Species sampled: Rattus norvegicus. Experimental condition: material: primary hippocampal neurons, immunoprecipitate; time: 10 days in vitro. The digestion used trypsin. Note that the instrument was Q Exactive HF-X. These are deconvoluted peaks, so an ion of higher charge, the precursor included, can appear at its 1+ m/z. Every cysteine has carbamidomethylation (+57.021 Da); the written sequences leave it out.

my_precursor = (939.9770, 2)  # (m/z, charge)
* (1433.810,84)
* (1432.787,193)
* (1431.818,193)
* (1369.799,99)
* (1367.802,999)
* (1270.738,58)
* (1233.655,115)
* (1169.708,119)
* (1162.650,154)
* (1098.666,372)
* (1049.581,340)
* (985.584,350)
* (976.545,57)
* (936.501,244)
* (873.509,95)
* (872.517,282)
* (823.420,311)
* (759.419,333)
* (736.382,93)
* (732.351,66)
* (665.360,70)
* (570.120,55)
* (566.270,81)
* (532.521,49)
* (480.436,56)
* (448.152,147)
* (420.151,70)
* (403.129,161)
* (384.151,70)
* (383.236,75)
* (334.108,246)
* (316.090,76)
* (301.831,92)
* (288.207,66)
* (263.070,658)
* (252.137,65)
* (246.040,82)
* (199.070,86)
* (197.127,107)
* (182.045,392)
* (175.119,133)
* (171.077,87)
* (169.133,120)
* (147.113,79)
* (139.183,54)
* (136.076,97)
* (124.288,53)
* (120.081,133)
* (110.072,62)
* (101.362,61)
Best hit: DM[+15.9949]ANPTALLLSAVMM[+15.9949]LR (50%); or DM[+15.9949]ANPTALLLSAVM[+15.9949]MLR (50%)
These differ only in where the modification sits.
Source protein: Isocitrate dehydrogenase [NAD] subunit alpha, mitochondrial (Idh3a, Q99NA5) | Species: Rattus norvegicus | Observed mass: 1877.939 Da
Peaks accounted for, assuming the first: y1 175.119 | b2-CH4SO 199.070 | b2 263.070 | y2 288.207 | b3-H2O 316.090 | b3 334.108 | b4-CH4SO 384.151 | b4 448.152 | y4 566.270 | y5 665.360 | y6 736.382 | y7-CH4SO 759.419 | y7 823.420 | y8 936.501 | y9-CH4SO 985.584 | y9 1049.581 | y10-CH4SO 1098.666 | y10 1162.650 | y11-CH4SO 1169.708 | y13-CH4SO 1367.802 | y13 1431.818